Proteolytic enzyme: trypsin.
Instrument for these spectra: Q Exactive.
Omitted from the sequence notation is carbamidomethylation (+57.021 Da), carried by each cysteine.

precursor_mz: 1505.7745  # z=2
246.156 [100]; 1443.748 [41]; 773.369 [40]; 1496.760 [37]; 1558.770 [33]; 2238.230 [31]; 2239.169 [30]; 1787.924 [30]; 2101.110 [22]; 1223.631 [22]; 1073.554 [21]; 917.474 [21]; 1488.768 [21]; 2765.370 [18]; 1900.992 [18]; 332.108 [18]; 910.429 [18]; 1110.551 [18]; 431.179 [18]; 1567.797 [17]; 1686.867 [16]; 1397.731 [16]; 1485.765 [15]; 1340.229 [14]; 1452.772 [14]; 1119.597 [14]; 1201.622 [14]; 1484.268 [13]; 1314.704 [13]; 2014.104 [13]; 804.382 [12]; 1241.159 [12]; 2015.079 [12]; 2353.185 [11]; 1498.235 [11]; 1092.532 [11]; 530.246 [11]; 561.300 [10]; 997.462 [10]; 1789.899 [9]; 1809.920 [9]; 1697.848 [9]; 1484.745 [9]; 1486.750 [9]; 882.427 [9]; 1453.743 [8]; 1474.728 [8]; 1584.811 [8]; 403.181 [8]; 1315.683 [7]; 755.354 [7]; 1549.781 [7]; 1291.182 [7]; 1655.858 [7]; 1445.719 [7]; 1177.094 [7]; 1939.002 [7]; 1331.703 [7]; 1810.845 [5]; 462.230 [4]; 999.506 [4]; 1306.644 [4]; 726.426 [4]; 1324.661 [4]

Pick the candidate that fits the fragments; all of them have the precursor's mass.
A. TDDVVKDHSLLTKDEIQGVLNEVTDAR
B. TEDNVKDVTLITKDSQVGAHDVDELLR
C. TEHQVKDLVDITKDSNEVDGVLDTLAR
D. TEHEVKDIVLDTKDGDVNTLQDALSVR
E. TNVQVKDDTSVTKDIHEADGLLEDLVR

It is A, TDDVVKDHSLLTKDEIQGVLNEVTDAR. Number of matched b and y ions: 34 for A, 2 for B, 2 for C, 0 for D and 0 for E.

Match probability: 99%
Interpreted peaks: {"246.156": "y2", "332.108": "b3", "403.181": "a4", "431.179": "b4", "462.230": "y4", "530.246": "b5", "561.300": "y5", "755.354": "b7-H2O", "773.369": "b7", "804.382": "y7", "882.427": "a8", "910.429": "b8", "917.474": "y8", "997.462": "b9", "999.506": "y9-NH3", "1073.554": "y10", "1092.532": "b10-H2O", "1110.551": "b10", "1119.597": "y20 2+", "1177.094": "y21 2+", "1201.622": "y11", "1223.631": "b11", "1241.159": "y22 2+", "1306.644": "b12-H2O", "1314.704": "y12", "1324.661": "b12", "1331.703": "y24-NH3 2+", "1340.229": "y24 2+", "1397.731": "y25 2+", "1443.748": "y13", "1452.772": "b13", "1496.760": "precursor-H2O 2+", "1549.781": "b14-H2O", "1558.770": "y14", "1567.797": "b14", "1686.867": "y15", "1787.924": "y16", "1809.920": "b16", "1900.992": "y17", "2014.104": "y18", "2101.110": "y19", "2353.185": "y21", "2765.370": "b25"}